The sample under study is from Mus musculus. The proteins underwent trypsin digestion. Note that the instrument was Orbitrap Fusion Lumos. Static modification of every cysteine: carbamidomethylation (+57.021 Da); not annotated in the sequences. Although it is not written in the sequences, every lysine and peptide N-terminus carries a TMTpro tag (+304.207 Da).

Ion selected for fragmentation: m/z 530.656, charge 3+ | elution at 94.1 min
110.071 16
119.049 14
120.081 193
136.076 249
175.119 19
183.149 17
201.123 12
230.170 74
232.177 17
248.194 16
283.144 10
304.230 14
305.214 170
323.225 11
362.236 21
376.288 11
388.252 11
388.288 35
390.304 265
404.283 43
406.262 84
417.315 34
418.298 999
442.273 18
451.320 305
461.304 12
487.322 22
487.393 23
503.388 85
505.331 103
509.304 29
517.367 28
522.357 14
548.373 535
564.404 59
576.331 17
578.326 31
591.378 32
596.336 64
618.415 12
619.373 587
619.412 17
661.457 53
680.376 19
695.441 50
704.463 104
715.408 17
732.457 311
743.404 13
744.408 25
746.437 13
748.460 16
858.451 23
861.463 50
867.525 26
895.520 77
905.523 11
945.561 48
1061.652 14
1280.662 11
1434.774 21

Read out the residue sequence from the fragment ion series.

A neutral mass of 1588.946 Da follows from the precursor at m/z 530.656 with charge 3+.

y ions read from the C-terminal end; the starting point is water plus a proton (19.018):
y1 451.320: +432.302 = K(+304.21)
y2 548.373: +97.053 = P
y3 695.441: +147.068 = F
Mass difference, last y ion to MH+: 894.51 = unidentified residues

The b-ion series, read from the N-terminus, with a start of 1.007 (one proton):
b1 406.262: +405.255 = T with the terminal +304.21
b2 505.331: +99.069 = V
b3 619.373: +114.042 = N
b4 732.457: +113.084 = L/I
b5 895.520: +163.063 = Y
MH+ minus water minus the last b ion: 676.42 = unidentified residues

The peptide in the match is TVNIYFPK, at 1588.947 Da by calculation. The mass differences alone cannot distinguish L from I.

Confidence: 0.99
Ion assignments: 120.081 [immonium F], 136.076 [immonium Y], 305.214 [tag ion], 406.262 [b1], 451.320 [y1], 487.322 [b2-H2O], 505.331 [b2], 548.373 [y2], 591.378 [a3], 619.373 [b3], 695.441 [y3], 704.463 [a4], 732.457 [b4], 867.525 [a5], 895.520 [b5]